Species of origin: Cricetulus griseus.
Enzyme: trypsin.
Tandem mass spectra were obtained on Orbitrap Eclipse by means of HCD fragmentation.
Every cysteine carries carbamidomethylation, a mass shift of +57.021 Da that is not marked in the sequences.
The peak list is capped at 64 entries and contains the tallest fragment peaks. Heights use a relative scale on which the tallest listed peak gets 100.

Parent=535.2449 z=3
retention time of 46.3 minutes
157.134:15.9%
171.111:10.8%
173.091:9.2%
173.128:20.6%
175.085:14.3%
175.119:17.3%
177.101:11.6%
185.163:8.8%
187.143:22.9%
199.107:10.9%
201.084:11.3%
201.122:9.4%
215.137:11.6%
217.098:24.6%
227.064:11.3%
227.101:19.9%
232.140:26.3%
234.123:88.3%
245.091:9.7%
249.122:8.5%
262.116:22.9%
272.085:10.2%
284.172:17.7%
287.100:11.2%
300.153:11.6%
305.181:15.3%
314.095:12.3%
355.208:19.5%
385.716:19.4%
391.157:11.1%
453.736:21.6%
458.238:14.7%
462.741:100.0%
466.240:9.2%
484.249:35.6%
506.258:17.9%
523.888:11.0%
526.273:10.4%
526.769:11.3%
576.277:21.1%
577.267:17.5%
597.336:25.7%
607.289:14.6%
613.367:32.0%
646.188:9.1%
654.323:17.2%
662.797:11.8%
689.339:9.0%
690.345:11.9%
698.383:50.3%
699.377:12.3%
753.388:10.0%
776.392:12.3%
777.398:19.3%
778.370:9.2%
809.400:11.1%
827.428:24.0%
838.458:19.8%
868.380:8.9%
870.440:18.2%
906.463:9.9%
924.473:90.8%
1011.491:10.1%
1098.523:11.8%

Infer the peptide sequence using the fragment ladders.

Precursor (3+) at m/z 535.2449: neutral mass 1602.713 Da.

The y ions, taken from the C-terminus, build up from water plus a proton (19.018):
y2 284.172: +265.154 = possibly H + K (order not shown)
y3 355.208: +71.036 = A
y4 484.249: +129.041 = E
y5 597.336: +113.087 = L/I
y6 698.383: +101.047 = T
y7 827.428: +129.045 = E
y8 924.473: +97.045 = P
y9 1011.491: +87.018 = S
y10 1098.523: +87.032 = S
MH+ - last y ion: 505.20 = a gap that this step does not resolve

b ladder (N-terminus first), start = proton (1.007):
b2 262.116: +261.109 = possibly F + N (order not shown)
b3 391.157: +129.041 = E

The complement of y 1098.523 lies 115.05 from b 391.157: D

That gives (261.109 Da)EDSSPETLEA(265.154 Da); these steps do not settle the rest. Mass does not tell L from I, so L stands for either.

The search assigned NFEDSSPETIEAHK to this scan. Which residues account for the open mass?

261.109 Da is NF, whose residues add up to 261.111.
265.154 Da is HK, whose residues add up to 265.154.
Total: 1602.716 Da calculated, 1602.713 Da from the precursor.

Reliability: confident
Annotated peaks:
284.17	y(2)
355.21	y(3)
484.25	y(4)
597.34	y(5)
698.38	y(6)
827.43	y(7)
924.47	y(8)
462.74	y(8)^2
1011.49	y(9)
506.26	y(9)^2
1098.52	y(10)
607.29	y(11)^2
262.12	b(2)
391.16	b(3)
466.24	y(4)-H2O
809.40	y(7)-H2O
906.46	y(8)-H2O
453.74	y(8)-H2O^2
662.80	y(12)-H2O^2
245.09	b(2)-NH3
234.12	a(2)
187.14	internal TI-CO
199.11	internal PE-CO
215.14	internal TI
227.10	internal PE